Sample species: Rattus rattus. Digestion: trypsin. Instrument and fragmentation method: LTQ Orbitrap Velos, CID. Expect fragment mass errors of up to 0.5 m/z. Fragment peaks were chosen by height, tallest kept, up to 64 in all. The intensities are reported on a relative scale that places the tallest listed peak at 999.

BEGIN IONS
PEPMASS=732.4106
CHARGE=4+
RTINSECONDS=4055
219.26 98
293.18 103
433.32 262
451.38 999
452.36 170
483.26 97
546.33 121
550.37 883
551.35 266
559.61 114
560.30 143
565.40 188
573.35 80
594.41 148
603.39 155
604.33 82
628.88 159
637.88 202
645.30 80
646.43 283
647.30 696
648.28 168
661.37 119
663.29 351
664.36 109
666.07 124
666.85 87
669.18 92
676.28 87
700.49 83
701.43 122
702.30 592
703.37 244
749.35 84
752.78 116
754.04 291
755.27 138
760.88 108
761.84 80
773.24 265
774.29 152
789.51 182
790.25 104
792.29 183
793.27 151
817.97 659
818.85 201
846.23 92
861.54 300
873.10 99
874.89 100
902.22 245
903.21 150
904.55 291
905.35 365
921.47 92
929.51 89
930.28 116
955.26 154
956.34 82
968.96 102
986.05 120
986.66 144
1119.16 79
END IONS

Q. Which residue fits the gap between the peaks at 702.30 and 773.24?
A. It works out to 70.94, which fits alanine (A) (residue mass 71.04).

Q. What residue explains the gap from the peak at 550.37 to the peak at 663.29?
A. Gap of 112.92 observed, consistent with residue mass 113.08 for leucine or isoleucine (L/I).

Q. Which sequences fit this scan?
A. (itraq8)-QLGVAESESSGAPIDLLYELVK(itraq8) (confidence 0.99)

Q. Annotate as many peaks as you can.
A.
mz,ion
451.38,y1
550.37,y2
663.29,y3
792.29,y4
955.26,y5
754.04,y10++
789.51,y11++
817.97,y12++
861.54,y13++
905.35,y14++
546.33,b2
702.30,b4
773.24,b5
902.22,b6
986.66,b17++
645.30,y3-H2O
433.32,b1 or y1-H2O
603.39,b3 or b9++
452.36,y1 13C
551.35,y2 13C
664.36,y3 13C
703.37,b4 13C
774.29,b5 13C
903.21,b6 13C
956.34,y5 13C